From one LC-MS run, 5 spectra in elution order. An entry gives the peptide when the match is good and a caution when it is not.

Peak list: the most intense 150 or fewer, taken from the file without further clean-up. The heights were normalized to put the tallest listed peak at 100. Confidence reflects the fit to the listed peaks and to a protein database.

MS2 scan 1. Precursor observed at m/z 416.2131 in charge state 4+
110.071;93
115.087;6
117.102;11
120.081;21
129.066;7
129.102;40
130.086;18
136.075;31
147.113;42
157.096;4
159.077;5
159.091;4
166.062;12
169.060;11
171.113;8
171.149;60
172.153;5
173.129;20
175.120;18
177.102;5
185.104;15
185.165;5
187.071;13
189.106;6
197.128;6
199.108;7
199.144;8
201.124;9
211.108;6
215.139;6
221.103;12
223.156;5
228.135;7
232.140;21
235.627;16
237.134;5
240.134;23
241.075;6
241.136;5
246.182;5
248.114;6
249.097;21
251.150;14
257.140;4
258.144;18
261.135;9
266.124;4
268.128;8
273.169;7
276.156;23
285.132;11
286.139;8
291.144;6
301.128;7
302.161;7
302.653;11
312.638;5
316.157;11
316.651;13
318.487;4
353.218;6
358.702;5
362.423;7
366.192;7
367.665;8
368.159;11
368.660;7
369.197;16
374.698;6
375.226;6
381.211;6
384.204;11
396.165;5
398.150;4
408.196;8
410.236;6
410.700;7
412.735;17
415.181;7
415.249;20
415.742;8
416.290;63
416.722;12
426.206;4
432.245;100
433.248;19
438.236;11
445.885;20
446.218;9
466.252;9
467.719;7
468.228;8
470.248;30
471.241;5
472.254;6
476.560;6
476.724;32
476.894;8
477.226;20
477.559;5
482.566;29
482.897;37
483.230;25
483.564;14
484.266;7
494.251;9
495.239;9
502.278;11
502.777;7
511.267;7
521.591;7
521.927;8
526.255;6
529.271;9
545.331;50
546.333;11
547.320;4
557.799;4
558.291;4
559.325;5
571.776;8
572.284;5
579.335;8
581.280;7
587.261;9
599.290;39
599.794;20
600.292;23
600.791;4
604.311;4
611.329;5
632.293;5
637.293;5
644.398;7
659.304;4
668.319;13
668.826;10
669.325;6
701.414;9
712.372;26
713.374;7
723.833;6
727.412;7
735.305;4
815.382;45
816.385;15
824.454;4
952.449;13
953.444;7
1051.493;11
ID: VVQHFVHCIETHGR
Chance of being right: 0.99
Monoisotopic mass: 1660.8256 Da | Precursor mass error: -1.4 ppm | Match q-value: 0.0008 | Measured neutral mass: 1660.823 Da
Peak labels: [(110.071, "Imm-H"), (120.081, "Imm-F"), (171.149, "a2"), (172.153, "a2 M+1"), (175.120, "y1"), (185.104, "y3^2"), (199.144, "b2"), (232.140, "y2"), (235.627, "y4^2"), (291.144, "y5-H2O^2"), (368.159, "int. ETH"), (369.197, "y3"), (384.204, "int. HFV"), (408.196, "y7^2"), (445.885, "y11^3"), (446.218, "y11^3 M+1"), (467.719, "y8-H2O^2"), (470.248, "y4"), (476.724, "y8^2"), (477.226, "y8^2 M+1"), (521.591, "y13^3"), (521.927, "y13^3 M+1"), (526.255, "y9^2"), (581.280, "y5-H2O"), (599.290, "y5"), (600.292, "y5 M+1"), (611.329, "b5"), (668.319, "y11^2"), (668.826, "y11^2 M+1"), (669.325, "y11^2 M+2"), (712.372, "y6"), (713.374, "y6 M+1"), (723.833, "y12-NH3^2"), (815.382, "y7"), (816.385, "y7 M+1"), (952.449, "y8"), (953.444, "y8 M+1")]

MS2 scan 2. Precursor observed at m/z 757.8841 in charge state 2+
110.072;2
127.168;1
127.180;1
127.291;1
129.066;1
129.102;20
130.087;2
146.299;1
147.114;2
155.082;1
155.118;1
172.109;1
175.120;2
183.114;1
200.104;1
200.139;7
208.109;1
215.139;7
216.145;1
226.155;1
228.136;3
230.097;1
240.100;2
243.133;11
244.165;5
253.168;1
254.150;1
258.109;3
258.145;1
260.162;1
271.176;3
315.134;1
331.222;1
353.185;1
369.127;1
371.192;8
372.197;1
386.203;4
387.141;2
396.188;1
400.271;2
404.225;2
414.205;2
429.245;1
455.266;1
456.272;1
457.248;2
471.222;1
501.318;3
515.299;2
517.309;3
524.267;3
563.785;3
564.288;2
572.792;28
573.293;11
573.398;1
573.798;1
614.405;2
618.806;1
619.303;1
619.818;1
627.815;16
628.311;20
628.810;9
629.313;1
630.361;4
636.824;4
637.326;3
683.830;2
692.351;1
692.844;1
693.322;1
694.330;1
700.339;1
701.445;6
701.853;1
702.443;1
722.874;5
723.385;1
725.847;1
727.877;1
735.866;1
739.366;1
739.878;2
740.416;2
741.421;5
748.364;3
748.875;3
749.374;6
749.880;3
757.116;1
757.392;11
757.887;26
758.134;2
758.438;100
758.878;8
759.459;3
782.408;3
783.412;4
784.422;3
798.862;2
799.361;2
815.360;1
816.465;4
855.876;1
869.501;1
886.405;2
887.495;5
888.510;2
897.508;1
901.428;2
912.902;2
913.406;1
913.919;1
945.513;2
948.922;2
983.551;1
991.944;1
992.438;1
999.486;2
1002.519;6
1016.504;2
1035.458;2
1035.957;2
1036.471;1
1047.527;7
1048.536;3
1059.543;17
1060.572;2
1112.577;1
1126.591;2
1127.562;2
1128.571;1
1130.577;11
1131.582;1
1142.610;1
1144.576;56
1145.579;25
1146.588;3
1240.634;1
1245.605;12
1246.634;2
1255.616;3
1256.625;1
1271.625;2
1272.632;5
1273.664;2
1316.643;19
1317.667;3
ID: LEQPC[Carbamidomethyl]EGSLTRPK
Chance of being right: 0.99
Monoisotopic mass: 1513.7559 Da | Precursor mass error: -1.5 ppm | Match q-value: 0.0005 | Measured neutral mass: 1513.754 Da | Termini: one end was not made by the enzyme
Peak labels: [(129.102, "y1-H2O"), (130.087, "y1-NH3"), (147.114, "y1"), (215.139, "a2"), (216.145, "a2 M+1"), (226.155, "y2-H2O"), (240.100, "int. EQ-H2O"), (243.133, "b2"), (244.165, "y2"), (258.109, "int. EQ"), (258.145, "int. GSL"), (353.185, "b3-H2O"), (371.192, "b3"), (372.197, "b3 M+1"), (400.271, "y3"), (501.318, "y4"), (524.267, "y9^2"), (563.785, "y10-H2O^2"), (564.288, "y10-H2O^2 M+1"), (572.792, "y10^2"), (573.293, "y10^2 M+1"), (573.798, "y10^2 M+2"), (614.405, "y5"), (627.815, "y11-H2O^2"), (628.311, "y11-NH3^2"), (628.810, "y11-NH3^2 M+1"), (629.313, "y11-NH3^2 M+2"), (636.824, "y11^2"), (637.326, "y11^2 M+1"), (692.351, "y12-H2O^2"), (692.844, "y12-NH3^2"), (741.421, "y7-NH3"), (748.875, "p-H2O^2"), (749.374, "p-NH3^2"), (749.880, "p-NH3^2 M+1"), (757.887, "p^2"), (869.501, "y8-H2O"), (887.495, "y8"), (1047.527, "y9"), (1048.536, "y9 M+1"), (1126.591, "y10-H2O"), (1127.562, "y10-NH3"), (1128.571, "y10-NH3 M+1"), (1144.576, "y10"), (1145.579, "y10 M+1"), (1146.588, "y10 M+2"), (1255.616, "y11-NH3"), (1256.625, "y11-NH3 M+1"), (1271.625, "b11"), (1272.632, "y11")]

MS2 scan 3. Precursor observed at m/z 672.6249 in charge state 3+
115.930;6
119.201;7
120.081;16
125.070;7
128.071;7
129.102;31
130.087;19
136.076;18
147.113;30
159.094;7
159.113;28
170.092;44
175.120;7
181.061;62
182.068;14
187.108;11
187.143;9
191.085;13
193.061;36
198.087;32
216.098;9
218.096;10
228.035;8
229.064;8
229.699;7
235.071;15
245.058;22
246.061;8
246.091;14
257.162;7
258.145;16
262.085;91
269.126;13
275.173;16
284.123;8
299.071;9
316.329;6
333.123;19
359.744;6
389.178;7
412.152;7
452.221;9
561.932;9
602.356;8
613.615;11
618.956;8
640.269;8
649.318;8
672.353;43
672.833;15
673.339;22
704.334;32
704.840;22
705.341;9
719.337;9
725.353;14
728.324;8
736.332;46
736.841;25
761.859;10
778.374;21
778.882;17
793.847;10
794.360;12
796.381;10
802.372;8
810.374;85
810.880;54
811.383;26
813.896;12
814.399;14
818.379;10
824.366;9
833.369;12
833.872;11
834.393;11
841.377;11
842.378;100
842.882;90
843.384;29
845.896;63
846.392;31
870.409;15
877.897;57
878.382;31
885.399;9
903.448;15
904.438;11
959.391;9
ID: NM[Oxidation]APDLRQDFNM[Dioxidation]MEQK
Chance of being right: 0.55
Runners-up: NM[Oxidation]APDLRQDFNMM[Dioxidation]EQK [0.35]
Same sequence; the site is what is uncertain.
Measured neutral mass: 2014.853 Da
Peak labels under the best match: [(120.081, "Imm-F"), (129.102, "y1-H2O"), (130.087, "y1-NH3"), (147.113, "y1"), (198.087, "b2-CH4SO"), (245.058, "b2-NH3"), (246.061, "b2-NH3 M+1"), (257.162, "y2-H2O"), (258.145, "y2-NH3"), (262.085, "b2"), (269.126, "b3-CH4SO"), (275.173, "y2"), (284.123, "int. APD"), (333.123, "b3"), (640.269, "b6-H2O"), (725.353, "int. PDLRQD"), (736.332, "y11^2"), (793.847, "y12^2"), (796.381, "b7-H2O"), (814.399, "b7"), (833.369, "y13-H2O^2"), (833.872, "y13-H2O^2 M+1"), (842.378, "y13^2"), (842.882, "y13^2 M+1"), (843.384, "y13^2 M+2"), (877.897, "y14^2"), (959.391, "y7")]

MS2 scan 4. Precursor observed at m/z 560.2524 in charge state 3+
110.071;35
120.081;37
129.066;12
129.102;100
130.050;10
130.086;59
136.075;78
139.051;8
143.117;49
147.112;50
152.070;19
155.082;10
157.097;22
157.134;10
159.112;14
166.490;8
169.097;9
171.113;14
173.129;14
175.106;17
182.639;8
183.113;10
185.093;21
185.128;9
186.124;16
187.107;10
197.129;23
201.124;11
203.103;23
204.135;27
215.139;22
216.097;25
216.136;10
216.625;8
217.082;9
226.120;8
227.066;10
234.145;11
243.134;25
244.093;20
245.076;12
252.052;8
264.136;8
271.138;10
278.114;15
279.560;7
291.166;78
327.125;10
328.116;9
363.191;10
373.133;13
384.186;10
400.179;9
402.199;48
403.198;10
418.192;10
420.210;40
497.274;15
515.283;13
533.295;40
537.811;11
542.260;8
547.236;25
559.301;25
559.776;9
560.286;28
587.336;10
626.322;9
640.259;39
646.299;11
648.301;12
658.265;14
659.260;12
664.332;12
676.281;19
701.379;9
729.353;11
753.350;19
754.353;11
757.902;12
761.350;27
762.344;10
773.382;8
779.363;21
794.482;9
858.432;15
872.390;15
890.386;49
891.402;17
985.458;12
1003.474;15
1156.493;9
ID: TTTNEELE[Dehydrated]DMLESGK
Chance of being right: 0.55
Runners-up: TTTNEELED[Dehydrated]MLESGK [0.35]
Same sequence; the site is what is uncertain.
Measured neutral mass: 1677.735 Da
Peak labels under the best match: [(129.102, "y1-H2O"), (130.086, "y1-NH3"), (147.112, "y1"), (175.106, "a2"), (185.093, "b2-H2O"), (186.124, "y2-H2O"), (187.107, "y2-NH3"), (203.103, "b2"), (204.135, "y2"), (291.166, "y3"), (373.133, "int. NEE"), (400.179, "b4-H2O"), (402.199, "y4-H2O"), (418.192, "b4"), (420.210, "y4"), (515.283, "y5-H2O"), (533.295, "y5"), (547.236, "b5"), (658.265, "b6-H2O"), (659.260, "b6-NH3"), (664.332, "y6"), (676.281, "b6"), (761.350, "y7-H2O"), (779.363, "y7"), (872.390, "y8-H2O"), (890.386, "y8"), (985.458, "y9-H2O"), (1003.474, "y9")]

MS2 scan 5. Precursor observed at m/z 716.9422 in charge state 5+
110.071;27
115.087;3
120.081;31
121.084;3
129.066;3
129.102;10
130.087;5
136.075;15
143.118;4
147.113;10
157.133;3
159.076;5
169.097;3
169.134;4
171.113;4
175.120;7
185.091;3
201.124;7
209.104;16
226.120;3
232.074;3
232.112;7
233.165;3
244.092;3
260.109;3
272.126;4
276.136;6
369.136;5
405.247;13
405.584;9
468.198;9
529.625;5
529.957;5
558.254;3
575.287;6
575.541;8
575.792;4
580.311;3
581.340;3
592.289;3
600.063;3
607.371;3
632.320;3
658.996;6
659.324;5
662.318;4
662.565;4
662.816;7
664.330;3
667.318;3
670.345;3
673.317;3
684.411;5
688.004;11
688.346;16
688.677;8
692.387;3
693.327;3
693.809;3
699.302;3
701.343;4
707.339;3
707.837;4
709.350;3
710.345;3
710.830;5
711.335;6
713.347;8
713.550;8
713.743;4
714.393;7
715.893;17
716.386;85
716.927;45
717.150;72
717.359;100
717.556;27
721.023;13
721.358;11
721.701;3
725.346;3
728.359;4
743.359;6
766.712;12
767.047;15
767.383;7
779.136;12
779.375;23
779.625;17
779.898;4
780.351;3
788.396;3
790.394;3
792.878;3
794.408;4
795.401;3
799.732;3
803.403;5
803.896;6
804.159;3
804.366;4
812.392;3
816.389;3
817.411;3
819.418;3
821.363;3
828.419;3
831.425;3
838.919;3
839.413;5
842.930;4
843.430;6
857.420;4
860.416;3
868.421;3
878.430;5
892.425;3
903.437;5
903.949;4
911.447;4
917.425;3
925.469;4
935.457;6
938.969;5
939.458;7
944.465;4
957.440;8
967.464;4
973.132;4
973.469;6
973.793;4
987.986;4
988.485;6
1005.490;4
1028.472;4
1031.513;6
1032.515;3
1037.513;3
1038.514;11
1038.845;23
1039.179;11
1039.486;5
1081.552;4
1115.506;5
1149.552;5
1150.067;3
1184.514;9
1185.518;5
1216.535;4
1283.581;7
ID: HAC[Carbamidomethyl]VPVDFEEVHVSSN[Deamidated]ADEEDIRNAIMAIRR
Chance of being right: 0.40
Runners-up: HAC[Carbamidomethyl]VPVDFEEVHVSSNADEEDIRN[Deamidated]AIMAIRR [0.20]
Same sequence; the site is what is uncertain.
Measured neutral mass: 3579.675 Da
Peak labels under the best match: [(110.071, "Imm-H"), (120.081, "Imm-F"), (121.084, "Imm-F M+1"), (175.120, "y1"), (209.104, "b2"), (369.136, "b3"), (405.247, "y10^3"), (405.584, "y10^3 M+1"), (468.198, "b4"), (529.625, "y13^3"), (529.957, "y13^3 M+1"), (607.371, "y10^2"), (658.996, "y17^3"), (659.324, "y17^3 M+1"), (664.330, "b6"), (688.004, "y18^3"), (710.830, "b12^2"), (711.335, "b12^2 M+1"), (713.347, "p-H2O^5"), (713.550, "p-NH3^5"), (721.023, "y19^3"), (721.358, "y19^3 M+1"), (766.712, "y20^3"), (767.047, "y20^3 M+1"), (767.383, "y20^3 M+2"), (799.732, "y21^3"), (842.930, "y14-NH3^2"), (843.430, "y14-NH3^2 M+1"), (878.430, "y15-NH3^2"), (935.457, "y16-H2O^2"), (944.465, "y16^2"), (973.132, "y25^3"), (973.469, "y25^3 M+1"), (987.986, "y17^2"), (988.485, "y17^2 M+1"), (1031.513, "y18^2"), (1038.514, "y27^3"), (1038.845, "y27^3 M+1"), (1039.179, "y27^3 M+2"), (1149.552, "y20^2"), (1184.514, "b10"), (1185.518, "b10 M+1"), (1283.581, "b11")]

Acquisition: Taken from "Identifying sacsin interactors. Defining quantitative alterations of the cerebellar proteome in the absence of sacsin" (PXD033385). Organisms in this study: Homo sapiens and Mus musculus. Conditions of this sample: strain: C57BL/6; material: cerebellum; genotype: wild type; extract: whole tissue lysate (8 M urea); method: Orbitrap Exploris 480. The peptides result from digestion with trypsin. Ion dissociation was performed by HCD.